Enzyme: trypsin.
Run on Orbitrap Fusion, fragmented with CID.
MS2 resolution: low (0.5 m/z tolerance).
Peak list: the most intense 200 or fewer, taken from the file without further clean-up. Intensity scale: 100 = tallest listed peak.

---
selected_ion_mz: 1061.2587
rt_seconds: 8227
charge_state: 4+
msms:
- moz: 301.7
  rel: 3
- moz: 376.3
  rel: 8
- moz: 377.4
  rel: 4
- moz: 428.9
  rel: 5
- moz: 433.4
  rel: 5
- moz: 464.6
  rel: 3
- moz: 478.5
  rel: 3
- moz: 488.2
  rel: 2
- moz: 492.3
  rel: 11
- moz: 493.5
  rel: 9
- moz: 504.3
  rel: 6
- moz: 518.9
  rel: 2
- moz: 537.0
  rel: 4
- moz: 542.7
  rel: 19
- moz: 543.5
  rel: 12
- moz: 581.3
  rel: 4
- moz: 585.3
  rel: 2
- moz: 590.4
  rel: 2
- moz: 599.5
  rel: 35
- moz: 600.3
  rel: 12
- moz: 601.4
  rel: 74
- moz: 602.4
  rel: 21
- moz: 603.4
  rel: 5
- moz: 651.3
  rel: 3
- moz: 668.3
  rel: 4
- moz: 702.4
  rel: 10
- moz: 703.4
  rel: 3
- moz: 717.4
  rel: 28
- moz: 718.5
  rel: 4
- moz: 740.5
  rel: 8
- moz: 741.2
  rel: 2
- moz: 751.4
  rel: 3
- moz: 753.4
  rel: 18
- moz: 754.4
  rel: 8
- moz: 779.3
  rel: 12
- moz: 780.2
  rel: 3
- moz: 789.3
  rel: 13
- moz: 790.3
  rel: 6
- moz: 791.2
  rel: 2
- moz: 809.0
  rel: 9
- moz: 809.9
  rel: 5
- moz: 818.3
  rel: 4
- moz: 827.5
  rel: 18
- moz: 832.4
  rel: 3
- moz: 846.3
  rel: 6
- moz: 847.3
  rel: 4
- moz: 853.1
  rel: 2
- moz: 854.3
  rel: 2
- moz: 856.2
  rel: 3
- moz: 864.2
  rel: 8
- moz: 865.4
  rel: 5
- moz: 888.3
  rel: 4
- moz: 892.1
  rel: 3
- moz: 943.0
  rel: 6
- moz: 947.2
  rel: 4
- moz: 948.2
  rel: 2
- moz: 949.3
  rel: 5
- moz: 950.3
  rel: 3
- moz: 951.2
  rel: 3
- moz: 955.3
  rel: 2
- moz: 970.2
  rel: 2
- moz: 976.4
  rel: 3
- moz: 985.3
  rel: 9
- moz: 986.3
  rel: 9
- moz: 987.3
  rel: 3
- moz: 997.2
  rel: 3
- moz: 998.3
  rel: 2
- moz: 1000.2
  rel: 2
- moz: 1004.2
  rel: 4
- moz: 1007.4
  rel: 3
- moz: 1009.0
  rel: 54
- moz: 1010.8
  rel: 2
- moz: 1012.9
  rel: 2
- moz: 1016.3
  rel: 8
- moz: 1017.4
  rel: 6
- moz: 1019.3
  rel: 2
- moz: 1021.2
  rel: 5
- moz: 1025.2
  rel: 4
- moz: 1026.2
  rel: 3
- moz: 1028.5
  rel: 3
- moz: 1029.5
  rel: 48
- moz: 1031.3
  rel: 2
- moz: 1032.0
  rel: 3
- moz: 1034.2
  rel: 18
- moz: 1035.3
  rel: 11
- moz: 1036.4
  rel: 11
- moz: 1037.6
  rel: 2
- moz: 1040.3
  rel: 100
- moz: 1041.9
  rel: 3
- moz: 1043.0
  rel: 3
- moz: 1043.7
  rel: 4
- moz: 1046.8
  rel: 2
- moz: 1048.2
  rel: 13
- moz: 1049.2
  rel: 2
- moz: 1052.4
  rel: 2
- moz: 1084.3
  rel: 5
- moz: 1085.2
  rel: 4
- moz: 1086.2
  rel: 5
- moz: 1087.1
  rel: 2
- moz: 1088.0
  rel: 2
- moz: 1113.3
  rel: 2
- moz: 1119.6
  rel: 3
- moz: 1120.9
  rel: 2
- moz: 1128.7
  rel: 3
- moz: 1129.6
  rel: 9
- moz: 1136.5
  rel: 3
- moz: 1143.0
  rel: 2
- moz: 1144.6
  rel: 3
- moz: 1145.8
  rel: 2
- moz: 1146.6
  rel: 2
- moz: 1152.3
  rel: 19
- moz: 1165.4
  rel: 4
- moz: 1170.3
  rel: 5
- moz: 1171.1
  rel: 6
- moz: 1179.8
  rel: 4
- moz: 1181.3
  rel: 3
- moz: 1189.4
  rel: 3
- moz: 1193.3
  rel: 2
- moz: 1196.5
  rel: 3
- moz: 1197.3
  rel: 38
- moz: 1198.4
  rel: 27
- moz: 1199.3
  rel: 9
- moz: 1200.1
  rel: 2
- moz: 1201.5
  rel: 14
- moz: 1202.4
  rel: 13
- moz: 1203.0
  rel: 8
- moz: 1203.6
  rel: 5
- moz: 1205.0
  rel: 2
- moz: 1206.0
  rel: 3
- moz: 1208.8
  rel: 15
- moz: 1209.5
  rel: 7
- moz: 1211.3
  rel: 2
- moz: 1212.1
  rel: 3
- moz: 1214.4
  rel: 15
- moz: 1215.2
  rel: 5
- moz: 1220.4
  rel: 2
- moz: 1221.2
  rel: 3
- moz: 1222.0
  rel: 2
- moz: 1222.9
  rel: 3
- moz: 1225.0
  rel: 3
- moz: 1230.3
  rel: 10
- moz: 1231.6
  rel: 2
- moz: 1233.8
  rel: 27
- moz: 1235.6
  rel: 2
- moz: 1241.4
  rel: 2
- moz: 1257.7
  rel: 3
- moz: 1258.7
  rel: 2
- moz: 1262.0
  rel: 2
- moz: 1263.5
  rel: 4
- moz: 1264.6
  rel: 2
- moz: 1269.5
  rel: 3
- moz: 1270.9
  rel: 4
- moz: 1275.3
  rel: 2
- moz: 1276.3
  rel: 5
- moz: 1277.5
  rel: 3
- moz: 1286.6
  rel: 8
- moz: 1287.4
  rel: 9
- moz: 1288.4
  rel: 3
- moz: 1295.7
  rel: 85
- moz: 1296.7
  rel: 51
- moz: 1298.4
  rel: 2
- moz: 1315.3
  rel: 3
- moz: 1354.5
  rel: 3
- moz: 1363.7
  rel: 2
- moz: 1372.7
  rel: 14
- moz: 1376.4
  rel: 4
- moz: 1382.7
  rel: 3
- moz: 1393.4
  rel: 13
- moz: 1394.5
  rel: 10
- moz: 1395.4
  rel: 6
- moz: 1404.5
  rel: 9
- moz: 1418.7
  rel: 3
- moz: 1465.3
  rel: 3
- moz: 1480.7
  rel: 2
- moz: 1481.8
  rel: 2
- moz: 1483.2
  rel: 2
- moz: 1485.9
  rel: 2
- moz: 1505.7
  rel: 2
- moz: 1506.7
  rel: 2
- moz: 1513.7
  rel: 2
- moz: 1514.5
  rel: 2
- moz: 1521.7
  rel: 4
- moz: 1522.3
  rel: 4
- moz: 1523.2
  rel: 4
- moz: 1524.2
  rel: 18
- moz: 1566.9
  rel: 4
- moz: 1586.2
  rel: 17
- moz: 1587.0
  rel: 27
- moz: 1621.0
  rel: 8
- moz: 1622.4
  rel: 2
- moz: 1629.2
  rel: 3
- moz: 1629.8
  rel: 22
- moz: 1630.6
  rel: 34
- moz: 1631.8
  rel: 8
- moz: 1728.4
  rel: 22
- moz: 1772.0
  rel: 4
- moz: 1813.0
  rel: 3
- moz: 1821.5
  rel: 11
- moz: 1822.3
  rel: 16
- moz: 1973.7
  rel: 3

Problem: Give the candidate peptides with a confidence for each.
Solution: [TMT6plex]-THLC[Carbamidomethyl]DVEIPGQGPM[Oxidation]C[Carbamidomethyl]ESNSTMPGPSLESPVSTPAGK[TMT6plex] [95%]

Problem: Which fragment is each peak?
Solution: 376.3 [y1], 433.4 [y2], 504.3 [y3], 601.4 [y4], 702.4 [y5], 789.3 [y6], 1201.5 [y10], 581.3 [b3], 542.7 [b7 2+], 1197.3 [b8], 599.5 [b8 2+], 740.5 [b11 2+], 1230.3 [b20 2+], 1295.7 [b21 2+], 1372.7 [b23 2+], 1586.2 [b27 2+], 1821.5 [b32 2+], 1822.3 [y33-H2O 2+], 1286.6 [b21-H2O 2+], 602.4 [y4 iso1], 703.4 [y5 iso1], 790.3 [y6 iso1], 1198.4 [b8 iso1]

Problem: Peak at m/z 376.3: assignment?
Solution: The ion observed at m/z 376.3 is y1. It represents the last residue (K), charge 1+.